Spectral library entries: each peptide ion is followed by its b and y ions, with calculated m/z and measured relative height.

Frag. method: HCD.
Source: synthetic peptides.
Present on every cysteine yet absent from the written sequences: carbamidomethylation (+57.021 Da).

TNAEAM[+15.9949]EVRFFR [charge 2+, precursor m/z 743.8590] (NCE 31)
175.119	999	y1
216.098	661	b2
287.135	429	b3
322.187	121	y2
416.178	145	b4
469.256	254	y3
487.215	102	b5
536.274	423	y8^2
600.795	116	y9^2
625.357	103	y4
724.425	202	y5

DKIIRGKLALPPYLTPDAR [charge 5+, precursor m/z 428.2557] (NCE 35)
175.119	168	y1
181.095	9	y3^2
229.622	385	y4^2
244.129	60	b2
246.156	999	y2
280.145	44	y5^2
313.703	7	b5^2
332.550	8	b9^3
357.213	35	b3
361.183	220	y3
370.245	45	b10^3
402.596	329	b11^3
406.261	12	b7^2
434.947	277	b12^3
458.236	713	y4
462.803	20	b8^2
470.297	10	b4
489.301	37	b13^3
498.322	43	b9^2
554.864	57	b10^2
559.283	99	y5
603.390	190	b11^2
626.398	10	b5
651.916	36	b12^2
672.367	19	y6
733.448	197	b13^2
789.990	9	b14^2
995.636	5	b9
1108.720	24	b10

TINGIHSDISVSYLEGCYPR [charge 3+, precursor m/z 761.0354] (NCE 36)
175.119	255	y1
215.139	346	b2
272.172	282	y2
652.287	999	y5
781.330	986	y6
838.405	258	b8
894.414	608	y7
1038.521	223	b10
1057.477	382	y8
1224.622	235	b12

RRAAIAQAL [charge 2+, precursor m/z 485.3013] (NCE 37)
132.102	296	y1
203.139	201	y2
228.146	93	b4^2
284.688	100	b5^2
320.206	301	b6^2
331.198	16	y3
384.235	999	b7^2
402.235	10	y4
419.754	142	b8^2
455.284	36	b4
568.368	74	b5
639.405	191	b6
767.464	89	b7
813.494	14	y8
838.501	16	b8

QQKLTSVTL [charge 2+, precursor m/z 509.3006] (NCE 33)
132.102	315	y1
233.150	999	y2
257.124	56	b2
300.179	4	b5^2
332.218	8	y3
343.695	12	b6^2
385.219	49	b3
393.229	12	b7^2
419.250	4	y4
443.753	22	b8^2
498.303	40	b4
599.351	40	b5
686.383	52	b6
761.477	44	y7
785.452	64	b7
886.499	20	b8
889.535	5	y8

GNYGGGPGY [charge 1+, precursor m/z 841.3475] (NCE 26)
172.072	13	b2
182.081	5	y1
239.103	17	y2
335.135	27	b3
336.155	999	y3
392.156	17	b4
393.177	411	y4
449.178	24	b5
450.198	180	y5
506.199	124	b6
507.220	273	y6
603.252	21	b7
660.274	76	b8
670.283	257	y7
784.326	10	y8

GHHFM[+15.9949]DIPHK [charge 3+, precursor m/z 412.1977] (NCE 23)
147.113	293	y1
191.116	64	y3^2
195.088	317	b2
240.111	58	b4^2
247.658	144	y4^2
284.172	117	y2
313.629	271	b5^2
332.147	231	b3
371.142	584	b6^2
378.689	64	y6^2
381.224	999	y3
427.684	364	b7^2
452.223	218	y7^2
476.211	96	b8^2
479.215	126	b4
494.309	101	y4
520.753	503	y8^2
544.740	233	b9^2
589.282	22	y9^2
609.336	222	y5
626.250	41	b5
741.277	300	b6
756.371	41	y6
854.361	155	b7
951.414	39	b8

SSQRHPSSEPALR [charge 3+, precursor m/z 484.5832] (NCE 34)
175.071	89	b2
175.119	324	y1
228.650	201	y4^2
298.649	121	b5^2
359.240	84	y3
390.691	199	b7^2
428.730	524	y8^2
434.207	79	b8^2
456.293	920	y4
459.231	483	b4
497.259	72	y9^2
498.728	129	b9^2
547.255	84	b10^2
575.310	87	y10^2
582.773	90	b11^2
585.336	119	y5
596.290	999	b5
639.339	218	y11^2
672.367	580	y6
682.855	112	y12^2
759.400	616	y7
856.452	160	y8

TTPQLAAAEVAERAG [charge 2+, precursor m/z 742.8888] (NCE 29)
147.076	4	y2
203.103	56	b2
300.155	3	b3
303.178	42	y3
428.214	25	b4
432.220	45	y4
503.257	89	y5
541.298	27	b5
593.315	20	y12^2
602.326	85	y6
612.335	17	b6
641.841	999	y13^2
683.372	12	b7
692.365	22	y14^2
731.368	123	y7
754.409	7	b8
802.405	207	y8
873.442	278	y9
883.452	3	b9
944.480	362	y10
982.520	6	b10
1057.564	264	y11
1185.622	46	y12
1282.675	112	y13

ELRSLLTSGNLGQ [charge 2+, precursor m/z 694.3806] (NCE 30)
147.076	839	y1
204.098	999	y2
243.134	28	b2
317.182	200	y3
399.235	108	b3
431.225	44	y4
479.272	31	b9^2
486.267	38	b4
488.246	42	y5
536.293	145	b10^2
575.278	42	y6
592.835	286	b11^2
599.351	190	b5
621.346	60	b12^2
676.326	159	y7
712.435	585	b6
789.410	58	y8
813.483	293	b7
900.515	204	b8
957.536	203	b9
1071.579	766	b10
1145.627	34	y11
1184.663	550	b11
1241.685	436	b12

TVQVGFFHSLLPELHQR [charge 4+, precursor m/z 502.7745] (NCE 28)
175.119	49	y1
201.123	407	b2
220.622	75	y3^2
277.164	150	y4^2
303.178	88	y2
329.182	107	b3
390.212	875	y6^2
410.563	43	y10^3
428.250	9	b4
440.236	214	y3
446.754	78	y7^2
458.737	9	b8^2
459.586	93	y11^3
503.296	131	y8^2
508.609	30	y12^3
527.616	291	y13^3
546.812	82	y9^2
553.320	193	y4
560.639	252	y14^3
603.325	37	y15^3
615.338	152	b11^2
615.341	152	y10^2
682.363	130	y5
688.875	55	y11^2
762.410	54	y12^2
779.409	999	b7
779.416	999	y6
790.920	358	y13^2
840.454	64	y14^2
892.500	121	y7
916.468	26	b8
1005.584	56	y8
1092.616	75	y9

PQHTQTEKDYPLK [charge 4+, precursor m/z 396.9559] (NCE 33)
147.113	781	y1
179.128	191	y3^2
182.092	167	b3^2
226.119	312	b2
232.616	73	b4^2
260.197	392	y2
296.646	123	b5^2
331.847	27	y8^3
347.169	92	b6^2
355.837	111	b9^3
357.250	999	y3
363.178	408	b3
410.191	93	b10^3
411.691	115	b7^2
442.542	43	b11^3
464.225	66	b4
497.266	82	y8^2
520.313	293	y4
533.252	333	b9^2
592.284	134	b5
611.819	25	y10^2
614.783	82	b10^2
635.340	171	y5
693.331	35	b6
763.435	70	y6
822.374	146	b7
993.525	33	y8
1065.496	25	b9